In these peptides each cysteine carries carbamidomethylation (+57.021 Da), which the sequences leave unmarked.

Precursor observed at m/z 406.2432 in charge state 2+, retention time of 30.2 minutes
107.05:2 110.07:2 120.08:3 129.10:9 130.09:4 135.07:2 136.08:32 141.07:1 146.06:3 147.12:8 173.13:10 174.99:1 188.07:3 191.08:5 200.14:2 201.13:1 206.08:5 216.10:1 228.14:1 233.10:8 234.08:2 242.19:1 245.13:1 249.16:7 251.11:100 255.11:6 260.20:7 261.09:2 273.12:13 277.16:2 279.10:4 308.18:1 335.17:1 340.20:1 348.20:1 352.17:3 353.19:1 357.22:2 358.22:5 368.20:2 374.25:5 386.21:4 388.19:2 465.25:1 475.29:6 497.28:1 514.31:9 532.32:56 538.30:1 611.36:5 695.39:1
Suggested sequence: TVDVHIK (good, 90%)
Chemical formula: C36H62N10O11
Theoretical neutral mass: 810.4600 Da
Share of listed intensity explained: 10%
Measured neutral mass: 810.472 Da
Order taken from the database: T1-V2, D3-H5
Annotation:
107.05 2 ?
110.07 2 immonium H
120.08 3 ?
129.10 9 ?
130.09 4 y1-NH3
135.07 2 ?
136.08 32 ?
141.07 1 ?
146.06 3 ?
147.12 8 y1
173.13 10 a2
174.99 1 ?
188.07 3 ?
191.08 5 ?
200.14 2 ?
201.13 1 b2
206.08 5 ?
216.10 1 ?
228.14 1 ?
233.10 8 ?
234.08 2 ?
242.19 1 ?
245.13 1 ?
249.16 7 ?
251.11 100 ?
255.11 6 ?
260.20 7 y2
261.09 2 ?
273.12 13 ?
277.16 2 ?
279.10 4 ?
308.18 1 ?
335.17 1 ?
340.20 1 ?
348.20 1 ?
352.17 3 ?
353.19 1 ?
357.22 2 ?
358.22 5 ?
368.20 2 ?
374.25 5 ?
386.21 4 ?
388.19 2 ?
465.25 1 ?
475.29 6 ?
497.28 1 ?
514.31 9 ?
532.32 56 ?
538.30 1 ?
611.36 5 y5
695.39 1 ?

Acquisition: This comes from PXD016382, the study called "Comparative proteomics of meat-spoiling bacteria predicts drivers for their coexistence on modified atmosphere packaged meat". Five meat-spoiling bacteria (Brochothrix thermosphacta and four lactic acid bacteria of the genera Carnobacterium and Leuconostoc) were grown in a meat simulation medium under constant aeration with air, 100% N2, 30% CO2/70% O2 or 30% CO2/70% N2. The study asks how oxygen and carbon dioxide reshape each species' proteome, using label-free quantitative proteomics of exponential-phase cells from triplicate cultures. Sample conditions: material: bacterial cells; medium: meat simulation medium; time: exponential growth phase. Digestion enzyme: trypsin. Instrument: Q Exactive HF-X; fragmentation: HCD.